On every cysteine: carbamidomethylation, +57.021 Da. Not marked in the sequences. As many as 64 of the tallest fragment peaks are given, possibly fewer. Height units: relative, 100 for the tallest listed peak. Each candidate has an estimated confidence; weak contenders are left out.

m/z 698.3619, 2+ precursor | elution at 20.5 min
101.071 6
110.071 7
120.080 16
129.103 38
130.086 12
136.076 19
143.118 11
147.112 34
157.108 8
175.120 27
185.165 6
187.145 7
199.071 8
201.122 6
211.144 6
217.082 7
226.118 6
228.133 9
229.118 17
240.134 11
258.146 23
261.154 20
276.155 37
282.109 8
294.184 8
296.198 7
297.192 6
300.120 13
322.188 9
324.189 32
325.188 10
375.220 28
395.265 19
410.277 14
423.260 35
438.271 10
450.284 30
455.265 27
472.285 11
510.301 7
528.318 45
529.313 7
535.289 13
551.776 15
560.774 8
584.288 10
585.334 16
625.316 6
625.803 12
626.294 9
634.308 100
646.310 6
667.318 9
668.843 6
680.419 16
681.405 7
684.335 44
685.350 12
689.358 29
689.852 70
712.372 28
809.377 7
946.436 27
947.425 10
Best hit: RANLNDFDRFK, confident, 99%
Modifications: none
Elemental formula: C61H94N20O18
Calculated monoisotopic mass: 1394.7055 Da
Mass error: +2.7 ppm
Observed mass: 1394.709 Da
Residues the ladder does not order: R1-L4, N5-D6, F7-D8
Annotated peaks:
101.071 6 ?
110.071 7 ?
120.080 16 imm(F)
129.103 38 y1-18
130.086 12 y1-17
136.076 19 ?
143.118 11 ?
147.112 34 y1
157.108 8 ?
175.120 27 ?
185.165 6 ?
187.145 7 ?
199.071 8 ?
201.122 6 ?
211.144 6 ?
217.082 7 ?
226.118 6 ?
228.133 9 ?
229.118 17 ?
240.134 11 ?
258.146 23 ?
261.154 20 ?
276.155 37 b5-18(2+)
282.109 8 ?
294.184 8 y2
296.198 7 ?
297.192 6 ?
300.120 13 ?
322.188 9 ?
324.189 32 ?
325.188 10 ?
375.220 28 ?
395.265 19 ?
410.277 14 ?
423.260 35 ?
438.271 10 ?
450.284 30 y3
455.265 27 b4
472.285 11 ?
510.301 7 ?
528.318 45 ?
529.313 7 ?
535.289 13 ?
551.776 15 b9(2+)
560.774 8 ?
584.288 10 ?
585.334 16 ?
625.316 6 b10(2+)
625.803 12 ?
626.294 9 ?
634.308 100 ?
646.310 6 ?
667.318 9 b6-17
668.843 6 ?
680.419 16 ?
681.405 7 ?
684.335 44 b6
685.350 12 ?
689.358 29 parent-18(2+)
689.852 70 parent-17(2+)
712.372 28 y5
809.377 7 ?
946.436 27 b8
947.425 10 ?

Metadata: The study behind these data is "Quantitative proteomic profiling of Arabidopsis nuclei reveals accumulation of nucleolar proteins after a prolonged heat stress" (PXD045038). Species of origin: Arabidopsis thaliana. Experimental condition: strain: Col-0; material: seedling nuclei; time: 15-day-old seedlings; medium: MS medium with 1% sucrose; extract: nuclear protein extract. Digestion of the proteins employed trypsin. Recorded on Q Exactive Plus.